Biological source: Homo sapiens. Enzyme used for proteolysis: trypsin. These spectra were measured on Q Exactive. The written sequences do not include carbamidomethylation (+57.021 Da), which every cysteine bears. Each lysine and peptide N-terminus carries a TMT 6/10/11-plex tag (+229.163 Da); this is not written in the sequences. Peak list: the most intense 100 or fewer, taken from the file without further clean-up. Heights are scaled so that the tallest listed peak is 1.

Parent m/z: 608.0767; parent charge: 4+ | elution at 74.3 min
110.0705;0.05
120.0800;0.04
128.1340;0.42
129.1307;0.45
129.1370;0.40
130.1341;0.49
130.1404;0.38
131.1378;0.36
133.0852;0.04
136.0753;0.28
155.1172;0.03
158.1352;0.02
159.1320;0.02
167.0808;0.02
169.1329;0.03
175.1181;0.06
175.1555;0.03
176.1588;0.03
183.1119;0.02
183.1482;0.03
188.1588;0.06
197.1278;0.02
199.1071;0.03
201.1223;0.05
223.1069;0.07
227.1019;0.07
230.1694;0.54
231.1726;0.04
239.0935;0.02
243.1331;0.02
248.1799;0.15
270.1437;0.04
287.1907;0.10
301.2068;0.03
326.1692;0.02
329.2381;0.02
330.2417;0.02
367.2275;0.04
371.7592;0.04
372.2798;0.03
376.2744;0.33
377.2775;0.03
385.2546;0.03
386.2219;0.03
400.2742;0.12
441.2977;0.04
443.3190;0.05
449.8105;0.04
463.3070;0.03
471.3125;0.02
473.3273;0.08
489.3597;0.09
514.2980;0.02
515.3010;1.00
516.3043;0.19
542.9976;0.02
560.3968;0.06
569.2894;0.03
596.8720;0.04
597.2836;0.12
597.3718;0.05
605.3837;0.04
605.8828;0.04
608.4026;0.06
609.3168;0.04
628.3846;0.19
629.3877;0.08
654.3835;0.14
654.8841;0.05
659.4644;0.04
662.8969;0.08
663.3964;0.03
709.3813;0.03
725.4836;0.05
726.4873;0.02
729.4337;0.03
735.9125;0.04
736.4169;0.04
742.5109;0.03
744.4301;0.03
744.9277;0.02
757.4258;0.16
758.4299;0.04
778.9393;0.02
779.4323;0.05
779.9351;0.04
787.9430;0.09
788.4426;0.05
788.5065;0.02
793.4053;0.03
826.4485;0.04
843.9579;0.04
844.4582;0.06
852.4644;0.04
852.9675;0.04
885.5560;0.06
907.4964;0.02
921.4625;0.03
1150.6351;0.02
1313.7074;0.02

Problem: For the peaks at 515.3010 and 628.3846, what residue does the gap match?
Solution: They sit 113.0836 apart, and that matches leucine or isoleucine (L/I) (residue mass 113.0841).

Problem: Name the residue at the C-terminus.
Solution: Lysine (K).

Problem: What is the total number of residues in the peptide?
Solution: 16 residues.

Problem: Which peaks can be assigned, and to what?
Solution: y1 376.2744; y4 742.5109; y4^2 371.7592; y5^2 449.8105; b1 287.1907; b2 400.2742; b3 515.3010; b4 628.3846; b5 757.4258; b6 844.4582; y4-NH3 725.4836; y5-NH3^2 441.2977; y8-H3PO4^2 605.3837; y9-H3PO4^2 662.8969; y10-H3PO4^2 744.4301; y11-H3PO4^2 787.9430; y12-H3PO4^2 852.4644; b6-H2O 826.4485; a2 372.2798; a5 729.4337; int(IE) 243.1331; immonium Y 136.0753; whole tag 230.1694; reporter 128.1340; reporter 129.1307; reporter 129.1370; reporter 130.1341; reporter 130.1404; reporter 131.1378; whole tag 13C 231.1726; y1 13C 377.2775; b3 13C 516.3043; y8-H3PO4^2 13C 605.8828; b4 13C 629.3877; y9-H3PO4^2 13C 663.3964; y4-NH3 13C 726.4873; y10-H3PO4^2 13C 744.9277; b5 13C 758.4299; y11-H3PO4^2 13C 788.4426; y12-H3PO4^2 13C 852.9675

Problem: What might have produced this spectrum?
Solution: GLDIESYDS(ph)LERPLRK
Certainty: confident, 98%